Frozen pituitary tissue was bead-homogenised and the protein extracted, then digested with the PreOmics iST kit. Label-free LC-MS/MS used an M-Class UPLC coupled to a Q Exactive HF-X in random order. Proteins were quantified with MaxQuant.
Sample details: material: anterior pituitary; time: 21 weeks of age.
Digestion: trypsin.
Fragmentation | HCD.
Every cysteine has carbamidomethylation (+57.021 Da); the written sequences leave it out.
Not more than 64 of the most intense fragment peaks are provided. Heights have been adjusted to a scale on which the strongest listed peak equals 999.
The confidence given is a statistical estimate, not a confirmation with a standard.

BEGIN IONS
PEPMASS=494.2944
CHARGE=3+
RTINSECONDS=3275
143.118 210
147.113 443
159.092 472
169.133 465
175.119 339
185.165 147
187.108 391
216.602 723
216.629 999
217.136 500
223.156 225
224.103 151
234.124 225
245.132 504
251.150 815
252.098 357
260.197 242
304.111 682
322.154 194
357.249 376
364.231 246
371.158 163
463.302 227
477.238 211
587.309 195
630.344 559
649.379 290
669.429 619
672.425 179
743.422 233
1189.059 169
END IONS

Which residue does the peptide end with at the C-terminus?
K = lysine.

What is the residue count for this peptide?
It has 12 residues.

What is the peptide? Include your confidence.
IHLVWYPSKPLK [99%]

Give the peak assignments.
y1 147.113 | immonium W 159.092 | a2 223.156 | b2 251.150 | y2 260.197 | y3 357.249 | b3 364.231 | b4 463.302 | b5 649.379 | y6 669.429